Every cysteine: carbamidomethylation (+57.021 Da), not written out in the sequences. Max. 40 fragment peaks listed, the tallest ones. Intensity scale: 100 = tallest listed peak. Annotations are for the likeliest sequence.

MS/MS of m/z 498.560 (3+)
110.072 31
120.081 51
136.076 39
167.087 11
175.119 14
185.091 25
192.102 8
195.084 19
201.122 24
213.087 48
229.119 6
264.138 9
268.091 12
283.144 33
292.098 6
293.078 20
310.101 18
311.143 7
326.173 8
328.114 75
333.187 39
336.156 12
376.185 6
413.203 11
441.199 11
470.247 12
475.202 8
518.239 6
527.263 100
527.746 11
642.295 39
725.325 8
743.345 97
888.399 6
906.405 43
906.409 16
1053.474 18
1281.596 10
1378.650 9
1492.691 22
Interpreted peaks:
imm H	110.07
imm F	120.08
imm Y	136.08
y1	175.12
a2	185.09
DI-CO internal	201.12
b2	213.09
DI internal	229.12
y5^2+	264.14
b3-H2O	310.10
PDI internal	326.17
b3	328.11
y3	333.19
DIF internal	376.19
a4	413.20
b4	441.20
y4	470.25
y9-H2O^2+	518.24
y5	527.26
y6	642.30
y7-H2O	725.33
y7	743.35
y8-H2O	888.40
y8	906.41
y9	1053.47
y11	1281.60
y12	1378.65
First choice: DPDIFYTDGHGTR [99%]
PTMs: none; Chemical formula: C65H92N18O23; Theoretical neutral mass: 1492.6583 Da; Order not fixed by the main ion series: G11-T12

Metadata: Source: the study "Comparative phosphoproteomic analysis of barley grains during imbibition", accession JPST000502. Experimental condition: organism: Hordeum vulgare; strain: Golden Promise; material: embryo; extract: phosphopeptide enrichment (HAMMOC, titania). Cleavage enzyme: trypsin. The experiment used TripleTOF 5600 as its mass spectrometer.